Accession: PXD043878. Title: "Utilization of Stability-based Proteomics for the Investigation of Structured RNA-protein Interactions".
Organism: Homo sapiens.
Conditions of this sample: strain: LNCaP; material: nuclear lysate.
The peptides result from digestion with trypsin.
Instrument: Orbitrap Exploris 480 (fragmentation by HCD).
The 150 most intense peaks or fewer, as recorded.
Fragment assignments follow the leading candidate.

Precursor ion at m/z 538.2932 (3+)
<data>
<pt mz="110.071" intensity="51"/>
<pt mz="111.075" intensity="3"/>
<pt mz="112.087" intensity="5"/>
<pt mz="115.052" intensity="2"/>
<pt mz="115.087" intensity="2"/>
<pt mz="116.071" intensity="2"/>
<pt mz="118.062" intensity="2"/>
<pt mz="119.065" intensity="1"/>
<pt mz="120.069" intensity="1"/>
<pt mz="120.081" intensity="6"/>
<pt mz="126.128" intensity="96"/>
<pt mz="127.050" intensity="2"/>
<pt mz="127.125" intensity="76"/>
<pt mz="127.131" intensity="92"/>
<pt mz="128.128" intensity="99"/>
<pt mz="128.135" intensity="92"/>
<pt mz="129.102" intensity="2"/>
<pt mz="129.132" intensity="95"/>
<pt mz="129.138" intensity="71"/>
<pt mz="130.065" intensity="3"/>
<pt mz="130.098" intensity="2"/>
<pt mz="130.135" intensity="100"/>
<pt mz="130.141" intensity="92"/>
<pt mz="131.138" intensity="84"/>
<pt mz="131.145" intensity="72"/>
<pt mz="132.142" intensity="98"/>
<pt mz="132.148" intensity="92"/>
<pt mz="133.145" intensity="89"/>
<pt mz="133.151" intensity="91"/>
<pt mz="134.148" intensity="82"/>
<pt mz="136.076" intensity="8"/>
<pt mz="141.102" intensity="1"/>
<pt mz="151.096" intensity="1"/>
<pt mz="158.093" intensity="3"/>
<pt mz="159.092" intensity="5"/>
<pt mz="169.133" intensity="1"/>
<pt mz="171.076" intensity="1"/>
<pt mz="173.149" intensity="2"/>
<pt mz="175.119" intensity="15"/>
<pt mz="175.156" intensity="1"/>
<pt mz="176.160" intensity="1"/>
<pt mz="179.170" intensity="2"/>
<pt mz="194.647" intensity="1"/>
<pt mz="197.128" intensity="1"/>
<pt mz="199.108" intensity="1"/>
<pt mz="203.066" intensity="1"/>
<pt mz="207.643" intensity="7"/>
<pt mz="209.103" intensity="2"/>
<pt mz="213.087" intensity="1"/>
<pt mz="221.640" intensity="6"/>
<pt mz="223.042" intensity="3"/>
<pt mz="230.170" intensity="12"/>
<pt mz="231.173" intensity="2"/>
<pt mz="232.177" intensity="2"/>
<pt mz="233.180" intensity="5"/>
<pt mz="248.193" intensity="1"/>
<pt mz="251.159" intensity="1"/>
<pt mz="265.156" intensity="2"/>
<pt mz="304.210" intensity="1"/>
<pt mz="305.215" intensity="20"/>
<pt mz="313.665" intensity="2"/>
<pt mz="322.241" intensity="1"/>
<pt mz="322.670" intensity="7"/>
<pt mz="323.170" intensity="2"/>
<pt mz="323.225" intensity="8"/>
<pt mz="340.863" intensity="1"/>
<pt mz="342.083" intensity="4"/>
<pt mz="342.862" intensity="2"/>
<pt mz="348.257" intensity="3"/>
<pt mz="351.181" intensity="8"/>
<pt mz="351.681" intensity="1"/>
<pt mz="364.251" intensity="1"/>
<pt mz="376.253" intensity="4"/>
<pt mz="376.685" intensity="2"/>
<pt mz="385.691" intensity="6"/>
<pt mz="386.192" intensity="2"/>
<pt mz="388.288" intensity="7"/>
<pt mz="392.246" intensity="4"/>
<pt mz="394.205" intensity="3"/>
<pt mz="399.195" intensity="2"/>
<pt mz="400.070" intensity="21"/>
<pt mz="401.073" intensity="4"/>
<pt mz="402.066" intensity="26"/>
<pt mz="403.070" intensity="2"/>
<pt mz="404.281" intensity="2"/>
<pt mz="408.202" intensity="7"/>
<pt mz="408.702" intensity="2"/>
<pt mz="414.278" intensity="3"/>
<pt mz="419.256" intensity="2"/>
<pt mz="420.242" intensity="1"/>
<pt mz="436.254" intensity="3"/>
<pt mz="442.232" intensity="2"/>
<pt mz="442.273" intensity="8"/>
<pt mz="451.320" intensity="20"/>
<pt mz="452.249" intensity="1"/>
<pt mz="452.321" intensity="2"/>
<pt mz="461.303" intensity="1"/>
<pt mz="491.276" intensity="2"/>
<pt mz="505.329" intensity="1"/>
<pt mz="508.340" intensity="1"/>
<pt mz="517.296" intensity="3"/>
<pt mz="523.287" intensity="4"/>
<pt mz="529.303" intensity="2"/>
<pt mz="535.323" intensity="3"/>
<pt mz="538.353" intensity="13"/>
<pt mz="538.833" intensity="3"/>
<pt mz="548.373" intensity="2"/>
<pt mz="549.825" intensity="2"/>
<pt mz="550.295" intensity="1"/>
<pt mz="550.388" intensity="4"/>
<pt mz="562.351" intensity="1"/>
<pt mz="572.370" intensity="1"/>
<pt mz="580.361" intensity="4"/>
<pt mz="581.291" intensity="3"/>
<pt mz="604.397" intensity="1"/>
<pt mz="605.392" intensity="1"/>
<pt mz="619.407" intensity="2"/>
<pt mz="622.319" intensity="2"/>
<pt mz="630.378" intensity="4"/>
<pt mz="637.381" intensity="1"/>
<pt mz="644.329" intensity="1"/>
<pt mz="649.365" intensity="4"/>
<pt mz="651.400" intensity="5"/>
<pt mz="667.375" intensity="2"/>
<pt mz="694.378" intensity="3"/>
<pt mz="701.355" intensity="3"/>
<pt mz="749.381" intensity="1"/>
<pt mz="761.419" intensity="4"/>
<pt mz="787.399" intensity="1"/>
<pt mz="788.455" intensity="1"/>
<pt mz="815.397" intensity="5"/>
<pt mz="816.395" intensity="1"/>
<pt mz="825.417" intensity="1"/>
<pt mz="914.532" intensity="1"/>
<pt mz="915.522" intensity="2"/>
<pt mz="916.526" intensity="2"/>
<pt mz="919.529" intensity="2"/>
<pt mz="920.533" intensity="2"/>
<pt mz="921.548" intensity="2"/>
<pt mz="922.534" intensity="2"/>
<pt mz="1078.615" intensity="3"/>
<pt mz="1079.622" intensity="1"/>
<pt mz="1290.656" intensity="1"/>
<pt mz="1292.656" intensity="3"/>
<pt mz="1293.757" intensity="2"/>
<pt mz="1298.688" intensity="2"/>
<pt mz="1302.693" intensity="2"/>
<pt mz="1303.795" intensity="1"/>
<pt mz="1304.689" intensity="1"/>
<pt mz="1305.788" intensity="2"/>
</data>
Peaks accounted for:
y1: 451.320
y2: 580.361
y3: 651.400
y4: 788.455
b1: 452.249
b2: 581.291
b3: 694.378
b4: 825.417
y2-18: 562.351
b2-64: 517.296
b3-64: 630.378
b4-64: 761.419
imm(H): 110.071
intact tag: 305.215
tag reporter: 126.128
tag reporter: 127.125
tag reporter: 127.131
tag reporter: 128.128
tag reporter: 128.135
tag reporter: 129.132
tag reporter: 129.138
tag reporter: 130.135
tag reporter: 130.141
tag reporter: 131.138
tag reporter: 131.145
tag reporter: 132.142
tag reporter: 132.148
tag reporter: 133.145
tag reporter: 133.151
tag reporter: 134.148
imm(H) iso1: 111.075
y1 iso1: 452.321
Potential peptides:
#1 [TMTpro]-M[Oxidation]ELMHAEK[TMTpro] [99%]
Formula: C57[13C]14H119N13[15N]4O20S2; Theoretical neutral mass: 1611.8610 Da; Share of listed intensity explained: 81%; Bond coverage: 7 of 7; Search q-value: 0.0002; From protein: U3 small nucleolar RNA-associated protein 6 homolog (UTP6, Q9NYH9); Residues whose order the peaks leave open: none